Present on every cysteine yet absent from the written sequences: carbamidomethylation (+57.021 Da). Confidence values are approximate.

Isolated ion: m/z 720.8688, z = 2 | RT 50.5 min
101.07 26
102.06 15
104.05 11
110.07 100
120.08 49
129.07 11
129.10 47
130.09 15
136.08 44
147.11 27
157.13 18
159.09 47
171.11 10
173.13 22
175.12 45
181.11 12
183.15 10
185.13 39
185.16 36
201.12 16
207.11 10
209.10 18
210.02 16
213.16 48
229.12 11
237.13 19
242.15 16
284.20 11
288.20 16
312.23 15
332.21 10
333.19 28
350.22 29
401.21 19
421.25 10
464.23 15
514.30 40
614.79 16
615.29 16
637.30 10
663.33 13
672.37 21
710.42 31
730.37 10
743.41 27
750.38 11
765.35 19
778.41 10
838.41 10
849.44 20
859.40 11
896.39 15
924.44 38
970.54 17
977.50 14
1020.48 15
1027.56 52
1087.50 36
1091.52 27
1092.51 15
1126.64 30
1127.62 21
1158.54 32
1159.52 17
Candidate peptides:
#1 IVHADELAQMWK (99%)
Mods: none
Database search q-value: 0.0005
Protein match: Coiled-coil domain-containing protein 14 (JEQ12_001430, A0A836D8K0)
Residues: 84-95
Protein's organism: Ovis aries
Cleavage: one end was not made by the enzyme
Annotated peaks:
* 101.07 = imm(Q)
* 102.06 = imm(E)
* 104.05 = imm(M)
* 110.07 = imm(H)
* 129.10 = y1-H2O
* 130.09 = y1-NH3
* 147.11 = y1
* 159.09 = imm(W)
* 185.16 = a2
* 213.16 = b2
* 332.21 = b3-H2O
* 333.19 = y2
* 350.22 = b3
* 421.25 = b4
* 464.23 = y3
* 614.79 = y10²⁺
* 615.29 = y10²⁺ isotope
* 663.33 = y5
* 778.41 = b7
* 849.44 = b8
* 977.50 = b9
* 1020.48 = y8
* 1091.52 = y9

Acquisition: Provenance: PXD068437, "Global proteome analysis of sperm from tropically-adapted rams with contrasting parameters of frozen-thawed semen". The analysed material came from Ovis aries. Label-free shotgun proteomics of sperm from tropically adapted hair rams classified as high or low semen freezability based on the loss of post-thaw motility. Each ram contributed two pooled sperm samples, from odd- and even-numbered collection days, each run in technical duplicate. The aim was to find proteins linked to sperm cryotolerance. Sample conditions: strain: hair sheep. The peptides come from proteins digested with trypsin. Analysis was carried out on Q Exactive Plus.